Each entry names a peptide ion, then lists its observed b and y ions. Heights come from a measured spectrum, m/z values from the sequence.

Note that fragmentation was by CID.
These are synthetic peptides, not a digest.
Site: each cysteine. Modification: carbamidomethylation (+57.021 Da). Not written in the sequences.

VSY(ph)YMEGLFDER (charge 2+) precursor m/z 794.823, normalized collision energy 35
(304.1616 30) (y2)|(419.1885 24) (y3)|(430.1374 12) (b3)|(433.2061 2) (y7 2+)|(498.7264 1) (y8 2+)|(566.2569 80) (y4)|(580.2581 2) (y9 2+)|(593.2007 23) (b4)|
(679.3409 15) (y5)|(701.7729 17) (y10 2+)|(724.2412 19) (b5)|(736.3624 100) (y6)|(745.2889 26) (y11 2+)|(853.2838 20) (b6)|(865.4050 51) (y7)|(910.3052 9) (b7)|
(996.4455 40) (y8)|(1023.3893 32) (b8)|(1159.5088 30) (y9)|(1170.4578 18) (b9)|(1285.4846 13) (b10)|(1402.5385 12) (y10)|(1414.5272 8) (b11)

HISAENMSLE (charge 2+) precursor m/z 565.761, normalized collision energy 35
(251.1503 1) (b2)|(261.1445 34) (y2)|(348.1765 22) (y3)|(392.1763 7) (b7 2+)|(409.2194 2) (b4)|(435.6924 16) (b8 2+)|(479.2170 8) (y4)|(492.2344 51) (b9 2+)|
(538.2620 18) (b5)|(593.2599 9) (y5)|(652.3049 11) (b6)|(722.3026 2) (y6)|(783.3454 46) (b7)|(870.3774 58) (b8)|(880.3717 1) (y8)|(983.4615 100) (b9)

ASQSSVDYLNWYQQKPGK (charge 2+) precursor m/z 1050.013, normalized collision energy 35
(301.1870 19) (y3)|(374.1670 4) (b4)|(429.2820 14) (y4)|(461.1991 5) (b5)|(557.3406 13) (y5)|(560.2675 8) (b6)|(574.7960 1) (y9 2+)|(631.3380 4) (y10 2+)|
(675.2944 12) (b7)|(685.3992 19) (y6)|(712.8697 5) (y11 2+)|(770.3832 6) (y12 2+)|(819.9174 7) (y13 2+)|(838.3577 11) (b8)|(848.4625 68) (y7)|(863.4334 18) (y14 2+)|
(899.9234 2) (b15 2+)|(906.9494 23) (y15 2+)|(948.4498 7) (b16 2+)|(951.4418 20) (b9)|(970.9787 18) (y16 2+)|(976.9605 18) (b17 2+)|(1014.4947 35) (y17 2+)|(1034.5417 50) (y8)|
(1065.4847 7) (b10)|(1148.5847 100) (y9)|(1251.5641 25) (b11)|(1261.6688 56) (y10)|(1414.6273 13) (b12)|(1424.7321 88) (y11)|(1539.7590 67) (y12)|(1542.6859 13) (b13)|
(1638.8275 18) (y13)|(1670.7445 17) (b14)|(1725.8595 10) (y14)|(1798.8395 39) (b15)|(1812.8915 6) (y15)

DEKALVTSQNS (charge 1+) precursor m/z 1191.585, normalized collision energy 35
(348.1514 2) (y3)|(435.1834 3) (y4)|(444.2089 5) (b4)|(536.2311 7) (y5)|(557.2930 15) (b5)|(635.2995 13) (y6)|(656.3614 78) (b6)|(748.3835 15) (y7)|
(757.4091 40) (b7)|(819.4207 8) (y8)|(844.4411 29) (b8)|(947.5156 30) (y9)|(972.4996 48) (b9)|(1076.5582 100) (y10)|(1086.5426 81) (b10)

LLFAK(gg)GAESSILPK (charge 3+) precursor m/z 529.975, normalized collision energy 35
(227.1754 14) (b2)|(244.1656 6) (y2)|(322.7025 1) (y6 2+)|(357.2496 4) (y3)|(374.2438 3) (b3)|(408.2423 3) (b7 2+)|(445.2809 2) (b4)|(451.2531 2) (y9 2+)|
(470.3337 3) (y4)|(472.7636 6) (b8 2+)|(516.2797 2) (b9 2+)|(557.3657 4) (y5)|(559.7957 1) (b10 2+)|(572.3220 9) (y10 2+)|(607.8406 12) (y11 2+)|(616.3377 3) (b11 2+)|
(644.3978 12) (y6)|(672.8797 16) (b12 2+)|(681.3748 100) (y12 2+)|(687.4188 35) (b5)|(737.9169 8) (y13 2+)|(773.4404 6) (y7)|(815.4774 1) (b7)|(901.4989 3) (y9)|
(1118.5841 2) (b10)

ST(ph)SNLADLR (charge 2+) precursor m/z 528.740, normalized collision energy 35
(175.1190 8) (y1)|(269.0533 12) (b2)|(288.2030 100) (y2)|(356.0854 1) (b3)|(394.7167 5) (y7 2+)|(403.2299 49) (y3)|(470.1283 14) (b4)|(474.2671 75) (y4)|
(485.2237 15) (y8 2+)|(583.2123 20) (b5)|(587.3511 22) (y5)|(654.2495 19) (b6)|(701.3940 20) (y6)|(769.2764 30) (b7)|(788.4261 26) (y7)|(882.3605 3) (b8)

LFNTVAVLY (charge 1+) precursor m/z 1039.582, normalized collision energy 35
(375.2027 1) (b3)|(575.3188 13) (b5)|(646.3559 15) (b6)|(745.4243 48) (b7)|(858.5084 100) (b8)

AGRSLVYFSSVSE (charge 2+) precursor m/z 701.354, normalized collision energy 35
(235.0925 25) (y2)|(285.1670 2) (b3)|(334.1609 6) (y3)|(372.1990 3) (b4)|(421.1929 8) (y4)|(447.7452 6) (b8 2+)|(485.2831 11) (b5)|(491.2613 7) (b9 2+)|
(508.2249 23) (y5)|(534.7773 16) (b10 2+)|(584.3515 100) (b6)|(627.8275 74) (b12 2+)|(637.3248 12) (y11 2+)|(655.2933 41) (y6)|(665.8355 16) (y12 2+)|(747.4148 46) (b7)|
(818.3567 48) (y7)|(894.4832 64) (b8)|(917.4251 7) (y8)|(981.5153 25) (b9)|(1030.5092 2) (y9)|(1068.5472 26) (b10)|(1117.5411 2) (y10)|(1167.6157 82) (b11)|
(1254.6477 5) (b12)|(1273.6423 2) (y11)

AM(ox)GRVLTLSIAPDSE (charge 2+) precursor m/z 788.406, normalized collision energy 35
(235.0925 2) (y2)|(429.7469 16) (b8 2+)|(432.2024 1) (b4)|(447.1722 86) (y4)|(518.2093 68) (y5)|(531.2708 2) (b5)|(565.3235 4) (b11 2+)|(613.8499 2) (b12 2+)|
(631.2933 5) (y6)|(644.3549 13) (b6)|(671.3634 3) (b13 2+)|(714.8794 4) (b14 2+)|(718.3254 24) (y7)|(745.4025 7) (b7)|(831.4094 7) (y8)|(858.4866 49) (b8)|
(932.4571 10) (y9)|(945.5186 12) (b9)|(1045.5411 2) (y10)|(1058.6027 91) (b10)|(1129.6398 100) (b11)|(1341.7195 1) (b13)|(1357.7322 2) (y13)

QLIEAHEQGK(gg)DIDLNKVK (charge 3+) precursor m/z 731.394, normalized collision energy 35
(242.1499 3) (b2)|(246.1812 4) (y2)|(301.2052 4) (y5 2+)|(355.2340 5) (b3)|(358.7187 2) (y6 2+)|(374.2762 2) (y3)|(411.2112 2) (b7 2+)|(415.2607 12) (y7 2+)|
(472.7742 6) (y8 2+)|(484.2766 2) (b4)|(488.3191 7) (y4)|(503.7513 1) (b9 2+)|(555.3137 1) (b5)|(593.8431 4) (y9 2+)|(601.4032 48) (y5)|(622.3539 17) (y10 2+)|
(624.8202 7) (b10 2+)|(682.3337 14) (b11 2+)|(686.3832 14) (y11 2+)|(692.3726 4) (b6)|(716.4301 36) (y6)|(738.8757 2) (b12 2+)|(750.9045 13) (y12 2+)|(796.3892 4) (b13 2+)|
(819.4339 51) (y13 2+)|(821.4152 4) (b7)|(829.5142 28) (y7)|(852.9312 1) (b14 2+)|(854.9525 47) (y14 2+)|(909.9527 2) (b15 2+)|(919.4738 25) (y15 2+)|(944.5411 20) (y8)|
(949.4738 2) (b8)|(976.0158 100) (y16 2+)|(1006.4952 23) (b9)|(1023.5344 5) (b17 2+)|(1032.5579 15) (y17 2+)|(1186.6790 1) (y9)|(1243.7004 3) (y10)